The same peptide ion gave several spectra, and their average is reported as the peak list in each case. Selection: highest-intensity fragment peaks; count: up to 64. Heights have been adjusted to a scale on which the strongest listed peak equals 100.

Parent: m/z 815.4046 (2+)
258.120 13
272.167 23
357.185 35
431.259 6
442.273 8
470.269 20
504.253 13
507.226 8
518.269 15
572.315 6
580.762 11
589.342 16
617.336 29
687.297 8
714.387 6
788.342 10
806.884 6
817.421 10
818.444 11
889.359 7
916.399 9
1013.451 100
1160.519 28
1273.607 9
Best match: WAVIFPGATGGADDPR
Match probability: 0.99
PTMs: none | Molecular formula: C74H108N20O22
Fragment ions:
- 258.120: b2+
- 272.167: y2+
- 357.185: b3+
- 431.259: internal AVIF
- 442.273: a4+
- 470.269: b4+
- 507.226: y11++
- 580.762: y12++
- 589.342: a5+
- 617.336: b5+
- 687.297: y7+
- 714.387: b6+
- 788.342: y8+
- 806.884: precursor-NH3++
- 916.399: y10+
- 1013.451: y11+
- 1160.519: y12+
- 1273.607: y13+

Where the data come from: The sample originates from Zea mays. Fragmentation used: CID.